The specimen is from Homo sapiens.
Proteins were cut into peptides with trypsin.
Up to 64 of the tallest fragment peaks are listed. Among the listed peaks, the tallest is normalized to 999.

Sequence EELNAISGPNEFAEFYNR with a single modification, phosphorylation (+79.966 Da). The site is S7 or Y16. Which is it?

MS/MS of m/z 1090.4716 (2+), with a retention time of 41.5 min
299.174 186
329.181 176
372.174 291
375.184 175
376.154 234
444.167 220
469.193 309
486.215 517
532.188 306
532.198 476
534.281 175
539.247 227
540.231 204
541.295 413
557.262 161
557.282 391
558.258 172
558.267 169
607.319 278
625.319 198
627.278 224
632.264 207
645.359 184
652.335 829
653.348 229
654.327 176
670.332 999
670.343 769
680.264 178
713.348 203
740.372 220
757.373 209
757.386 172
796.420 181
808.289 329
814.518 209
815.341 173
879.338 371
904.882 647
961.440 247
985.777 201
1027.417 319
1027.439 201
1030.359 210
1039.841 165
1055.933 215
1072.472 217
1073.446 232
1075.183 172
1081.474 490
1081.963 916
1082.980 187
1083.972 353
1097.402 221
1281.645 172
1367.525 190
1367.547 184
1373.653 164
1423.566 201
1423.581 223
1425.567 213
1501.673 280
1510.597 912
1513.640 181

The answer is Y16, corresponding to EELNAISGPNEFAEFY(ph)NR. Judged by y3 at 532.188, y5 at 808.289 and y6 at 879.338, the fit is to Y16 and not to S7.

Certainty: 99%
Peak identities:
532.188	y3
808.289	y5
879.338	y6
1423.566	y11
1510.597	y12
904.882	y15(2+)
961.440	y16(2+)
372.174	b3
486.215	b4
557.262	b5
670.343	b6
757.373	b7
1501.673	b14
469.193	b4-NH3
539.247	b5-H2O
540.231	b5-NH3
652.335	b6-H2O
1081.474	p-H2O(2+)
1081.963	p-NH3(2+)
329.181	internal AISG